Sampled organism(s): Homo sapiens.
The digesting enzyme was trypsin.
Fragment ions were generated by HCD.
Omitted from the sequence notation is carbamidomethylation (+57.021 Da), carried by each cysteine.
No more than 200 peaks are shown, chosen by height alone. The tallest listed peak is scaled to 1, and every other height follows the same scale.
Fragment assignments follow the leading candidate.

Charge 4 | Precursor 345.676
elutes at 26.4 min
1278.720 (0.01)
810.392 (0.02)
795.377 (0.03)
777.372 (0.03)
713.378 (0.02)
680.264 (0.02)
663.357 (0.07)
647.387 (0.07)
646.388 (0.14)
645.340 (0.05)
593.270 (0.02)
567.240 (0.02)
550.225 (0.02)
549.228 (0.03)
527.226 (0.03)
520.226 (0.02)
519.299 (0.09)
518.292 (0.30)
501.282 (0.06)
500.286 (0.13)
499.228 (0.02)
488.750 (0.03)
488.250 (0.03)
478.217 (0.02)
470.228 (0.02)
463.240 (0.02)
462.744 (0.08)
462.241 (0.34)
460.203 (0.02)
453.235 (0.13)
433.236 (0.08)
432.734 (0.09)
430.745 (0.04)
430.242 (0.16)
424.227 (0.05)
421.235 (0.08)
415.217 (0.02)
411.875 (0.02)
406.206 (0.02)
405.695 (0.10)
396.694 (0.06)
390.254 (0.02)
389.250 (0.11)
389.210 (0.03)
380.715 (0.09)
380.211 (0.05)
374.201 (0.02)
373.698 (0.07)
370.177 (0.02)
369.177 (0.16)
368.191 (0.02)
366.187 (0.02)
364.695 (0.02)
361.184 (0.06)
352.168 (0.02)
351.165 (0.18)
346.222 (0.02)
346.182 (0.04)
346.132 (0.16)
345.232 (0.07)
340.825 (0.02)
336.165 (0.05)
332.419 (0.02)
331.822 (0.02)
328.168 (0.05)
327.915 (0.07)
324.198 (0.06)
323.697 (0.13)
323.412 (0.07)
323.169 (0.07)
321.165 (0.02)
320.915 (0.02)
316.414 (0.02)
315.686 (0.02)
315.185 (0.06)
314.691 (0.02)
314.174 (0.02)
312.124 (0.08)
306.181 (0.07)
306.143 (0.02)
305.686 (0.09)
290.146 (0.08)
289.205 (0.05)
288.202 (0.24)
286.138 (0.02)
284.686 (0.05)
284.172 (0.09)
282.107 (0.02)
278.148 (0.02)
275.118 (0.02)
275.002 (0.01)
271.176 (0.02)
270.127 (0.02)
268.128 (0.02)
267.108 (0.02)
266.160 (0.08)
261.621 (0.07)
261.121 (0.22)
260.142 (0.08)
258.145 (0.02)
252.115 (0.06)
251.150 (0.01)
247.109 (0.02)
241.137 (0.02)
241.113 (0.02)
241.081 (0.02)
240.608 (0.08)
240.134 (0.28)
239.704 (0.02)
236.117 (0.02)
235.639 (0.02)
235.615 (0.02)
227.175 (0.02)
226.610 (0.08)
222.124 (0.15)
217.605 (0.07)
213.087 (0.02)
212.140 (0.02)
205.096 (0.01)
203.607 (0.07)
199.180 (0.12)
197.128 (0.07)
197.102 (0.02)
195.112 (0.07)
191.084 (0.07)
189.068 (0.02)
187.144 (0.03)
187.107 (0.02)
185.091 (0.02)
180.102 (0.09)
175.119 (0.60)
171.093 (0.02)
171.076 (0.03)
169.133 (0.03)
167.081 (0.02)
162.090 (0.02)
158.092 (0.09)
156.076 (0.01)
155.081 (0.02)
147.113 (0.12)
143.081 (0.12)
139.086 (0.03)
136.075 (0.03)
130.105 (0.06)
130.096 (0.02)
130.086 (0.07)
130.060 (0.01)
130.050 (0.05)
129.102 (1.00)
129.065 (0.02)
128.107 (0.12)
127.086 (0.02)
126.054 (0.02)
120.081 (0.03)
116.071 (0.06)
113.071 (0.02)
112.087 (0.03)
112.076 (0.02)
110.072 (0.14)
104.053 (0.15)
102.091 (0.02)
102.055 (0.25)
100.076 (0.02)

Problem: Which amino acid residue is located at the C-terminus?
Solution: R = arginine.

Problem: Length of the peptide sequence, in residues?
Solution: 11 residues.

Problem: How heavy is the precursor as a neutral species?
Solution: Neutral mass = 4 × (m/z − 1.00728) = 1378.675 Da.

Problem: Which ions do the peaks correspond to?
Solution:
102.06	a1
104.05	M immonium
112.09	R-17 immonium
158.09	y1-17
175.12	y1
185.09	b3-18^2+
240.13	b2-18
258.15	b2
271.18	y2-17
288.20	y2
289.21	y2 13C
314.69	y5-18^2+
315.19	y5-17^2+
315.69	y5-17^2+ 13C
323.70	y5^2+
324.20	y5^2+ 13C
369.18	b3-18
370.18	b3-18 13C
380.21	y6-18^2+
389.25	y3
390.25	y3 13C
432.73	y7^2+
433.24	y7^2+ 13C
488.25	y8-18^2+
488.75	y8-18^2+ 13C
500.29	y4-18
518.29	y4
519.30	y4 13C
646.39	y5
647.39	y5 13C

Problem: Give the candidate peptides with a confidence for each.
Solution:
#1 EKEESMKETLR [0.99]